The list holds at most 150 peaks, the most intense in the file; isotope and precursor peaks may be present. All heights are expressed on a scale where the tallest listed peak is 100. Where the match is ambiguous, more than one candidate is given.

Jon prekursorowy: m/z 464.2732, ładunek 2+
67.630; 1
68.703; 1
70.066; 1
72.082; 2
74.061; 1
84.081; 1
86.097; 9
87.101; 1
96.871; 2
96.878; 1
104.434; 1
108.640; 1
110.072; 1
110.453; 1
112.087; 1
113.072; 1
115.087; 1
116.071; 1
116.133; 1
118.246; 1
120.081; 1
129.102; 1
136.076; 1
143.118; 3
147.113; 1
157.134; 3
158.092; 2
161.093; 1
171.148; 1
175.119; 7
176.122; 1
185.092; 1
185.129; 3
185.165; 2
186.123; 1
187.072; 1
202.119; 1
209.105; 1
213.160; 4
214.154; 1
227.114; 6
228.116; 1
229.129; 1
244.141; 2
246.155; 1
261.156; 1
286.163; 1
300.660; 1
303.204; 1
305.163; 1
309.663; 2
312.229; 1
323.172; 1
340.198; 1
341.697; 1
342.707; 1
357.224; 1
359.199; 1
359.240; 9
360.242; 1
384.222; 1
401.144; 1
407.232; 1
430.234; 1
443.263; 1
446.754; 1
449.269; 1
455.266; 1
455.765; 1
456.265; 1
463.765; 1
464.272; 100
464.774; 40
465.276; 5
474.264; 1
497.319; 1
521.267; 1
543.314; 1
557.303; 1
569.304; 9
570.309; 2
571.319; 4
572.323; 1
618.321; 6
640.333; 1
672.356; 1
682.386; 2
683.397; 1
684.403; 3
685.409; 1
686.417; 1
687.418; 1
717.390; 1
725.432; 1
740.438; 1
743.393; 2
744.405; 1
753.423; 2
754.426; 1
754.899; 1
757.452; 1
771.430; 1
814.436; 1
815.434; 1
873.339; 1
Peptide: SRLPDLAR (confidence 0.99)
Molecular formula: C39H70N14O12
Cleavages seen: 6 of 7
Residues the ladder does not order: S1-R2
Peak identities:
Imm-P: 70.066
Imm-L/I: 86.097
Imm-L/I M+1: 87.101
Imm-R-NH3: 112.087
int(LA-CO): 157.134
y1-NH3+: 158.092
y1+: 175.119
y1+ M+1: 176.122
int(LA): 185.129
b2-NH3+: 227.114
b2-NH3+ M+1: 228.116
y2-NH3+: 229.129
b2+: 244.141
y2+: 246.155
y5++: 286.163
b3-NH3+: 340.198
b6++: 341.697
y6++: 342.707
b3+: 357.224
y3+: 359.240
y3+ M+1: 360.242
precursor-H2O++: 455.266
precursor-H2O++ M+1: 455.765
precursor++: 464.272
precursor++ M+1: 464.774
precursor++ M+2: 465.276
y4+: 474.264
b5+: 569.304
b5+ M+1: 570.309
y5+: 571.319
y5+ M+1: 572.323
b6+: 682.386
y6+: 684.403
y6+ M+1: 685.409
a7+: 725.432
b7+: 753.423
b7+ M+1: 754.426

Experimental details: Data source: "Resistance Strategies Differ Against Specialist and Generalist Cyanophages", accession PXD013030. Sample details: organism: Synechococcus; treatment: cyanophage infection. Proteolysis was carried out with trypsin. The measurements used Q Exactive as the mass spectrometer and HCD for fragmentation.